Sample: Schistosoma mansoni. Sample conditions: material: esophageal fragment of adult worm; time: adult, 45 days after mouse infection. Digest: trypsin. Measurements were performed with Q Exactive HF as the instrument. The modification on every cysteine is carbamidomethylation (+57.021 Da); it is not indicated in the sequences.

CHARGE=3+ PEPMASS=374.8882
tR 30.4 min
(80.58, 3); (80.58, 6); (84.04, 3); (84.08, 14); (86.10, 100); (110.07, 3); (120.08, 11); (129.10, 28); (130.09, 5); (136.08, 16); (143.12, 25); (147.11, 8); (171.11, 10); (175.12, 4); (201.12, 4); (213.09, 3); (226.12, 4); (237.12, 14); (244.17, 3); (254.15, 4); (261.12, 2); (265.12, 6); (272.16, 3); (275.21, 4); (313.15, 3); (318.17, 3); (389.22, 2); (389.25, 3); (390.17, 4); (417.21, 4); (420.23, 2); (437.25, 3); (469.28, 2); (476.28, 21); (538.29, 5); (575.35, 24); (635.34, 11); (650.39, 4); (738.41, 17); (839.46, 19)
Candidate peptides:
#1 IGLTYVSNKK (99%)
Modified residues: none
Monoisotopic mass: 1121.6445 Da
Precursor error: -1.5 ppm
Intensity explained: 79%
Bonds covered: 8 of 9
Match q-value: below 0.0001
Observed mass: 1121.643 Da
Order not shown by the fragments: I1-G2
Fragment matches: y1 = 147.11, y2 = 275.21, y3 = 389.25, y4 = 476.28, y5 = 575.35, y6 = 738.41, y7 = 839.46, y7++ = 420.23, b2 = 171.11, y1-H2O = 129.10, y1-NH3 = 130.09, a2 = 143.12, internal TY-CO = 237.12, internal GLT-H2O = 254.15, internal TY = 265.12, internal GLT = 272.16, K-NH3 immonium = 84.08, L/I immonium = 86.10, Y immonium = 136.08